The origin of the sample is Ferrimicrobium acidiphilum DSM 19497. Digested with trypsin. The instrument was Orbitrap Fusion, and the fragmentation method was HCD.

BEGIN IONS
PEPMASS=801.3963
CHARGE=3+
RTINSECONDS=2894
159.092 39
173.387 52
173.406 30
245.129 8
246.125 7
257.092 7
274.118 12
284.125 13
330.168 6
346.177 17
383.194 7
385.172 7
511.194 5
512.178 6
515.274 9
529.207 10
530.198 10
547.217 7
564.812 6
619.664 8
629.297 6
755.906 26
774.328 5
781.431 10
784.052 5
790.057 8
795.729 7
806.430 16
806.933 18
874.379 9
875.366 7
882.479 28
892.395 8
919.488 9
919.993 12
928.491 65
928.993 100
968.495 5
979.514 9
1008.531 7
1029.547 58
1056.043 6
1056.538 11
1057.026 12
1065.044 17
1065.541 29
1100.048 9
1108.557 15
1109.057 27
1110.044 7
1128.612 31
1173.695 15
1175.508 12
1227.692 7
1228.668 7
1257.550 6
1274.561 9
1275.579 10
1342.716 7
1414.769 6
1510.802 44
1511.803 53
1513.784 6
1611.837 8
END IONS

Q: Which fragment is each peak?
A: 781.431 (y_6), 882.479 (y_7), 1029.547 (y_8), 515.274 (y_8++), 1128.612 (y_9), 564.812 (y_9++), 1227.692 (y_10), 1342.716 (y_11), 1510.802 (y_13), 755.906 (y_13++), 1611.837 (y_14), 806.430 (y_14++), 928.491 (y_16++), 1065.044 (y_19++), 1108.557 (y_20++), 274.118 (b_2), 547.217 (b_5), 892.395 (b_8), 1175.508 (b_11), 1274.561 (b_12), 919.488 (y_16-H2O++), 1056.043 (y_19-H2O++), 1056.538 (y_19-NH3++), 1100.048 (y_20-NH3++), 529.207 (b_5-H2O), 874.379 (b_8-H2O), 875.366 (b_8-NH3), 1257.550 (b_12-NH3), 246.125 (a_2), 795.729 (precursor-NH3+++), 245.129 (internal PF), 284.125 (internal PAD), 346.177 (internal TPF), 383.194 (internal PADV), 385.172 (internal TPAD), 629.297 (internal PFTPAD), 159.092 (imm(W)), 806.933 (y_14++ isotope), 919.993 (y_16-H2O++ isotope), 928.993 (y_16++ isotope), 1065.541 (y_19++ isotope), 1109.057 (y_20++ isotope), 1511.803 (y_13 isotope)

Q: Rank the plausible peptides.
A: {"WSN[Deamidated]GTPFTPADVVFTFDMLKK": "probable, 90%"}

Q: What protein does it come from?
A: Oligopeptide-binding protein AppA (appA2, A0A0D8FSY8), residues 122 to 142.

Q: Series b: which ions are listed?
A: b2, b5, b8, b11 and b12.

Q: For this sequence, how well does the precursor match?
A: Calculation gives m/z 801.3961, hence an error of +0.3 ppm.